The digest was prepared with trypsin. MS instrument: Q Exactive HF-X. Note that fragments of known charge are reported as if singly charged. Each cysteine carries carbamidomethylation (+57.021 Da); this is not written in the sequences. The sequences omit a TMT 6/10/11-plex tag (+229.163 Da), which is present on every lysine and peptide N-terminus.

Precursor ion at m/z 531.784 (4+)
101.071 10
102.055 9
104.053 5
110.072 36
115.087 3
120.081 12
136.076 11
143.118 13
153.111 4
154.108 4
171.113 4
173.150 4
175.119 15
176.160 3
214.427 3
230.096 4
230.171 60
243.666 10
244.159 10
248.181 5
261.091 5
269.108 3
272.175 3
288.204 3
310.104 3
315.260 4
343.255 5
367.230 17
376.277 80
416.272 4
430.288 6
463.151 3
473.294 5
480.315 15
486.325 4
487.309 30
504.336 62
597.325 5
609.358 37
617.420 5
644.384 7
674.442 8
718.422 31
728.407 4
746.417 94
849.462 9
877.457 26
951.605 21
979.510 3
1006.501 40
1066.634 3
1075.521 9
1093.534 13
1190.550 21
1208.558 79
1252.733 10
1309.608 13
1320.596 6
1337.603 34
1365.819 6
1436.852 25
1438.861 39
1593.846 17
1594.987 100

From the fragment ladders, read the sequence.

The precursor ion (m/z 531.784, charge 4+) has a neutral mass of 2123.107 Da.

From the C-terminus, the y series, with water plus one proton (19.018) as its origin:
y1 376.277: +357.259 = K(+229.16)
y2 504.336: +128.059 = Q
y3 617.420: +113.084 = L/I
y4 674.442: +57.022 = G
MH+ exceeds the last y ion by 1449.67, corresponding to an unread stretch

Series: b; read from: N-terminus; start: a proton (1.007):
b1 367.230: +366.223 = H with the terminal +229.16
b2 480.315: +113.085 = L/I
b3 609.358: +129.043 = E
b4 746.417: +137.059 = H
b5 877.457: +131.040 = M
b6 1006.501: +129.044 = E
b7 1093.534: +87.033 = S
b8 1208.558: +115.024 = D
b9 1337.603: +129.045 = E

The complement of y 674.442 lies 113.08 from b 1337.603: L/I

The peptide comes out as HIEHMESDELGLQK, calculated mass 2123.109 Da. Note that the steps do not separate L from I.

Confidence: almost certain, 99%
Marked peaks: 101.071 is immonium Q, 102.055 is immonium E, 104.053 is immonium M, 110.072 is immonium H, 143.118 is int LG-CO, 171.113 is int LG, 230.171 is tag ion, 244.159 is y2-NH3++, 261.091 is int ME, 269.108 is int HM, 367.230 is b1, 376.277 is y1, 463.151 is int MESD, 480.315 is b2, 486.325 is y2-H2O, 487.309 is y2-NH3, 504.336 is y2, 609.358 is b3, 617.420 is y3, 674.442 is y4, 718.422 is a4, 728.407 is b4-H2O, 746.417 is b4, 849.462 is a5, 877.457 is b5, 1006.501 is b6, 1075.521 is b7-H2O, 1093.534 is b7, 1190.550 is b8-H2O, 1208.558 is b8, 1309.608 is a9, 1337.603 is b9